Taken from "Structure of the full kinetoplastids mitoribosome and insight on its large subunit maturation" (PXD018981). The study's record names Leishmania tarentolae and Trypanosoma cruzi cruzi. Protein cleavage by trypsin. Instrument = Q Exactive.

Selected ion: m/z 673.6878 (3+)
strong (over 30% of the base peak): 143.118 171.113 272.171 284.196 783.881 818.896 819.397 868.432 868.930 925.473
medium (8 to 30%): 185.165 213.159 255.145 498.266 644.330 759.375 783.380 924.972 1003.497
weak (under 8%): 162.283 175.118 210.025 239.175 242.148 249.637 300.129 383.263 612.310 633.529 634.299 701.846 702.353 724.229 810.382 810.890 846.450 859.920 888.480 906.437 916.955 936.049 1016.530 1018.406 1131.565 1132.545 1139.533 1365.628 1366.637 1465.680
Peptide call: AVIVAYDRQPFFNPEPR (prob. 0.99)
Molecular formula: C94H139N25O25
Monoisotopic mass: 2018.0374 Da
Precursor error: +2.1 ppm
Intensity explained: 92%
Assignments: 143.118 -> a2, 171.113 -> b2, 175.118 -> y1, 185.165 -> internal VI-CO, 213.159 -> internal VI, 249.637 -> y4(2+), 255.145 -> y2-NH3, 272.171 -> y2, 284.196 -> b3, 383.263 -> b4, 498.266 -> y4, 612.310 -> y5, 644.330 -> y10(2+), 701.846 -> y11(2+), 702.353 -> y11(2+) iso1, 759.375 -> y6, 783.380 -> y12(2+), 783.881 -> y12(2+) iso1, 810.382 -> y13-NH3(2+), 810.890 -> y13-NH3(2+) iso1, 818.896 -> y13(2+), 819.397 -> y13(2+) iso1, 859.920 -> y14-NH3(2+), 868.432 -> y14(2+), 868.930 -> y14(2+) iso1, 906.437 -> y7, 924.972 -> y15(2+), 925.473 -> y15(2+) iso1, 1003.497 -> y8, 1131.565 -> y9